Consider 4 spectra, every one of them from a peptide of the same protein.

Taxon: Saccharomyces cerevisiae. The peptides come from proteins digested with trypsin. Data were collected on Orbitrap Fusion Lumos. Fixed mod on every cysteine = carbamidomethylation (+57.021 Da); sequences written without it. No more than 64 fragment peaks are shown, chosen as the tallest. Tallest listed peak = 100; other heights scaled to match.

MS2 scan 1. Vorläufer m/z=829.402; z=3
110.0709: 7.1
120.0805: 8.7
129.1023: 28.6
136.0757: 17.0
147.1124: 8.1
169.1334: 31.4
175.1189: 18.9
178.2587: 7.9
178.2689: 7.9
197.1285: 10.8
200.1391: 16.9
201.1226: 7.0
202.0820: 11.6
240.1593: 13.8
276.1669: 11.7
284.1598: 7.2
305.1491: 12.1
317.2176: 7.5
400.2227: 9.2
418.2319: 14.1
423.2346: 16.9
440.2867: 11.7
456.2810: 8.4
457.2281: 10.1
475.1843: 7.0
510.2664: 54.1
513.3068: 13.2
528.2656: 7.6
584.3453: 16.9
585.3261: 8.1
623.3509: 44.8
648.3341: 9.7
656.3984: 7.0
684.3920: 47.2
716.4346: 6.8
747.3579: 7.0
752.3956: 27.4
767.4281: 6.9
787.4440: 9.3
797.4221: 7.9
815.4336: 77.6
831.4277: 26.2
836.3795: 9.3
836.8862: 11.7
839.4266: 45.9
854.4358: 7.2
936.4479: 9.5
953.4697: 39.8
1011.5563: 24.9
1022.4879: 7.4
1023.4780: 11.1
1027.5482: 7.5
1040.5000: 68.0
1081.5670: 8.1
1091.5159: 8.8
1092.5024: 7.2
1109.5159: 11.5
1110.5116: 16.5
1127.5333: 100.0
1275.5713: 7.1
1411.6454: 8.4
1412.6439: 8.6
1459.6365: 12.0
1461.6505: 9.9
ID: KVIDEVMPVSNM[Oxidation]SSNSEISFTR
Posterior probability: 95%
Next best: n/a
What each peak is: 120.0805: imm. F, 169.1334: int(PV-CO), 175.1189: y1, 197.1285: int(PV), 201.1226: int(IS), 202.0820: int(SN), 276.1669: y2, 284.1598: b5-H2O²⁺, 423.2346: y3, 456.2810: b4, 457.2281: int(VIDE), 475.1843: int(DEVM), 510.2664: y4, 585.3261: b5, 623.3509: y5, 656.3984: a6, 684.3920: b6, 752.3956: y6, 797.4221: b7-H2O, 815.4336: b7, 836.3795: y15²⁺, 836.8862: y15²⁺ M+1, 839.4266: y7, 936.4479: y8-NH3, 953.4697: y8, 1011.5563: b9, 1022.4879: y9-H2O, 1023.4780: y9-NH3, 1040.5000: y9, 1081.5670: b10-NH3, 1109.5159: y10-H2O, 1110.5116: y10-NH3, 1127.5333: y10, 1411.6454: y13-CH4SO, 1412.6439: y13-CH4SO M+1

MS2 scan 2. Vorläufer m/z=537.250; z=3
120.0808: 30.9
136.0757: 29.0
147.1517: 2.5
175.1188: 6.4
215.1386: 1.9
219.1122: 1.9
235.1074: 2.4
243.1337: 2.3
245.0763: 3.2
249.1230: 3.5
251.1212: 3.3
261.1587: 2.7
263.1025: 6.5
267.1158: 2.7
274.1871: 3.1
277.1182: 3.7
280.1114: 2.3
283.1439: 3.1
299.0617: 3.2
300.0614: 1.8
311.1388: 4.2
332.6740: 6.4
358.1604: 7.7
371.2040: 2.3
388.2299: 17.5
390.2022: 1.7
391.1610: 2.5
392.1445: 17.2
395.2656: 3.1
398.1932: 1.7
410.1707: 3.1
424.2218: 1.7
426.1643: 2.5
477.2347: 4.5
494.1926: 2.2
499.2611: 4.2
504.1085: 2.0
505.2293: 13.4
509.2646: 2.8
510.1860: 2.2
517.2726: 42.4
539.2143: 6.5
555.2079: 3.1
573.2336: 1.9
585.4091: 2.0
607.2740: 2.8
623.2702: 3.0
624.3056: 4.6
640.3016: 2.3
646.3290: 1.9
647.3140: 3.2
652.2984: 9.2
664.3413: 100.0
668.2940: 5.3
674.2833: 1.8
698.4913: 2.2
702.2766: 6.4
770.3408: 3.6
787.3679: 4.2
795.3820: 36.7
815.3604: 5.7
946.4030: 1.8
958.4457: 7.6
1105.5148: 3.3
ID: FDEIFYMFENVR
Posterior probability: 99%
Next best: n/a
What each peak is: 120.0808: imm. F, 136.0757: imm. Y, 175.1188: y1, 215.1386: int(EI-CO), 235.1074: a2, 243.1337: int(EI), 245.0763: int(DE), 249.1230: int(FE-CO), 261.1587: int(IF), 263.1025: b2, 274.1871: y2, 277.1182: int(FE), 283.1439: int(FY-CO), 311.1388: int(FY), 332.6740: y5²⁺, 358.1604: int(DEI), 371.2040: y3-NH3, 388.2299: y3, 390.2022: int(EIF), 391.1610: int(FEN), 392.1445: b3, 398.1932: y6²⁺, 424.2218: int(IFY), 477.2347: a4, 499.2611: y4-H2O, 505.2293: b4, 517.2726: y4, 624.3056: a5, 646.3290: y5-H2O, 647.3140: y5-NH3, 652.2984: b5, 664.3413: y5, 787.3679: a6, 795.3820: y6, 815.3604: b6, 946.4030: b7, 958.4457: y7, 1105.5148: y8

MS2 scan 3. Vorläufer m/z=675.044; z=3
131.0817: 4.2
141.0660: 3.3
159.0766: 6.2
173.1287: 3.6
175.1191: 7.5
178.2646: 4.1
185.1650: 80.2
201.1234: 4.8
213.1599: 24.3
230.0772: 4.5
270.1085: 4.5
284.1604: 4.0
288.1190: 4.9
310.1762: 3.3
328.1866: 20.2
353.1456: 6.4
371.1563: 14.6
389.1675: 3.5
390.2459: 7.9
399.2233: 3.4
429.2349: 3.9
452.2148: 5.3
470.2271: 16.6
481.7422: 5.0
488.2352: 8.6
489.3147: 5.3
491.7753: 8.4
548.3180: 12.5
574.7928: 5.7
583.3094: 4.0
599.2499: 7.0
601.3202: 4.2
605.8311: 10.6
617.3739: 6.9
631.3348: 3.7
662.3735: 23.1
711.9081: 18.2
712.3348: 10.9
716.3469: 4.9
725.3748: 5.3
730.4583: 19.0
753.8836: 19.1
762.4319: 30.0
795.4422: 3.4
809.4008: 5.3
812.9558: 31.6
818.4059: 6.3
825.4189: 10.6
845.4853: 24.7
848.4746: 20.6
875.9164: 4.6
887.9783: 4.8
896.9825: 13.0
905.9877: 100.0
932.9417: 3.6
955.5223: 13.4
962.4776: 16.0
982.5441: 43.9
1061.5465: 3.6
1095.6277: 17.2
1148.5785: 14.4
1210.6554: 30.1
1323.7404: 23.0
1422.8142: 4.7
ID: LVDATTVIDIHDLQVSKR
Posterior probability: 99%
Next best: n/a
What each peak is: 173.1287: int(TV-CO), 175.1191: y1, 185.1650: a2, 201.1234: int(TV), 213.1599: b2, 270.1085: int(DAT-H2O), 288.1190: int(DAT), 310.1762: b3-H2O, 328.1866: b3, 389.1675: int(DATT), 390.2459: y3, 399.2233: b4, 429.2349: int(TVID), 489.3147: y4, 491.7753: y8²⁺, 548.3180: y9²⁺, 583.3094: b6-H2O, 601.3202: b6, 605.8311: y10²⁺, 617.3739: y5, 662.3735: y11²⁺, 711.9081: y12²⁺, 730.4583: y6, 762.4319: y13²⁺, 812.9558: y14²⁺, 845.4853: y7, 848.4746: y15²⁺, 896.9825: y16-H2O²⁺, 905.9877: y16²⁺, 955.5223: y17²⁺, 982.5441: y8, 1095.6277: y9, 1210.6554: y10, 1323.7404: y11, 1422.8142: y12
Likely interfering peptide: GTNDEGTSISVHLIECYK, charge 3, m/z 674.99; its peaks: 159.0766: b2, 599.2499: y4, 712.3348: y5, 825.4189: y6, 962.4776: y7, 1061.5465: y8, 1148.5785: y9

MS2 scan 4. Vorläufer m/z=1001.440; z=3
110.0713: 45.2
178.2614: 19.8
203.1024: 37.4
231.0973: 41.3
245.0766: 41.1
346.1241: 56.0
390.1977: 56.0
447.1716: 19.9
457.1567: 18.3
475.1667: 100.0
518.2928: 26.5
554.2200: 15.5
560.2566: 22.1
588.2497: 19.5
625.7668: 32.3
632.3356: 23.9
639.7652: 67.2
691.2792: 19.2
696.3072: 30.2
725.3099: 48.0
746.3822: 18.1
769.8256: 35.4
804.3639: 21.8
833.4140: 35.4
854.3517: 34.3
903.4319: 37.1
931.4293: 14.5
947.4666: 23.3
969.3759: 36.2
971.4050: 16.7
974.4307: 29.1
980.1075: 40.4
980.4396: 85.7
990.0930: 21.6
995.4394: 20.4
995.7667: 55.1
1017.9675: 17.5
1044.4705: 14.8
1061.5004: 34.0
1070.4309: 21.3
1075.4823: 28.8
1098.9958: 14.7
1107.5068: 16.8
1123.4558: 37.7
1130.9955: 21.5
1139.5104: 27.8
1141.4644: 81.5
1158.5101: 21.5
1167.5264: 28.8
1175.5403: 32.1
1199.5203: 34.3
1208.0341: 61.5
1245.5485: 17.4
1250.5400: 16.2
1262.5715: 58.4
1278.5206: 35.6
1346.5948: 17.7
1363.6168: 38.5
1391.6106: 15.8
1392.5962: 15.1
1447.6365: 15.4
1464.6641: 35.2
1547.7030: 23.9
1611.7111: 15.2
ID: TEDEIHEDTAHLM[Oxidation]TTSNNNSNNKNEK
Posterior probability: 99%
Next best: n/a
What each peak is: 110.0713: imm. H, 203.1024: a2, 231.0973: b2, 245.0766: int(ED), 346.1241: b3, 390.1977: y3, 447.1716: a4, 457.1567: b4-H2O, 475.1667: b4, 518.2928: y4, 560.2566: a5, 588.2497: b5, 632.3356: y5, 639.7652: b11²⁺, 696.3072: b12²⁺, 725.3099: b6, 746.3822: y6, 769.8256: b13²⁺, 833.4140: y7, 854.3517: b7, 931.4293: y16²⁺, 969.3759: b8, 971.4050: b17²⁺, 980.1075: parent-CH4SO³⁺, 980.4396: parent-CH4SO³⁺ M+1, 995.4394: parent-H2O³⁺, 995.7667: parent-NH3³⁺, 1044.4705: y9-NH3, 1061.5004: y9, 1070.4309: b9, 1107.5068: y20-CH4SO²⁺, 1123.4558: b10-H2O, 1130.9955: y20-NH3²⁺, 1139.5104: y20²⁺, 1141.4644: b10, 1158.5101: y10-NH3, 1175.5403: y10, 1199.5203: y21-NH3²⁺, 1208.0341: y21²⁺, 1245.5485: y11-NH3, 1262.5715: y11, 1278.5206: b11, 1346.5948: y12-NH3, 1363.6168: y12, 1391.6106: b12, 1447.6365: y13-NH3, 1464.6641: y13, 1547.7030: y14-CH4SO, 1611.7111: y14

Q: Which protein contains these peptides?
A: Shugoshin (SGO1, Q08490).

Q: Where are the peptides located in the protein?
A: FDEIFYMFENVR (112-123), KVIDEVMPVSNMSSNSEISFTR (346-367), LVDATTVIDIHDLQVSKR (394-411), TEDEIHEDTAHLMTTSNNNSNNKNEK (450-475).

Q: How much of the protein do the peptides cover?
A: 78 out of 590 residues (13%).